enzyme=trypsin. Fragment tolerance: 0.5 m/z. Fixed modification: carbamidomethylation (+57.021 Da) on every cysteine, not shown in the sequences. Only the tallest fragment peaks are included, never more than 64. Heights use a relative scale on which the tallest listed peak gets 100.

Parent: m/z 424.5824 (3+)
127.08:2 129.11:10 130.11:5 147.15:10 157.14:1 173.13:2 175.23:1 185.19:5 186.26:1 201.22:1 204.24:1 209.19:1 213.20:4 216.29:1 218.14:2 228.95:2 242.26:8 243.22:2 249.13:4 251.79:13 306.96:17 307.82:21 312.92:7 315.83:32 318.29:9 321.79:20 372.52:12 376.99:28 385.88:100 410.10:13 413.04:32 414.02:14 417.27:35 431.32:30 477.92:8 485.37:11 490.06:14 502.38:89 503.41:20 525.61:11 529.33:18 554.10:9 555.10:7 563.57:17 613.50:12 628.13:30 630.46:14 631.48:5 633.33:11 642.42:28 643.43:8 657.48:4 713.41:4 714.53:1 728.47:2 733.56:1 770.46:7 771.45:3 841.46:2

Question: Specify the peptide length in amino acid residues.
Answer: Number of residues: 11.

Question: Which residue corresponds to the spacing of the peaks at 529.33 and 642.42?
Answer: The residue matching the gap of 113.09 is leucine or isoleucine (L/I), residue mass 113.08.

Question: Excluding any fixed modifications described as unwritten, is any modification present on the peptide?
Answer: Yes. The peptide carries the following: carbamylation on K10.

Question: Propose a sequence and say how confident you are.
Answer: LKGDDLQAIK[Carbamyl]K
Confidence: 90%

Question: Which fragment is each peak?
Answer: b(7)^2 385.88; y(4) 502.38; y(5)^2 315.83; y(3) 431.32; b(6) 642.42; b(7)-18^2 376.99; y(4) M+1 503.41; b(6)^2 321.79; b(5) 529.33; b(10)^2 563.57; y(5) 630.46; y(4)^2 251.79; y(6)^2 372.52; y(4)-17 485.37; y(1) 147.15; y(1)-18 129.11; y(2) 318.29; b(9)^2 477.92; b(2) 242.26; b(6) M+1 643.43; b(7) 770.46; b(6)-18^2 312.92; y(5) M+1 631.48; b(7) M+1 771.45; b(8) 841.46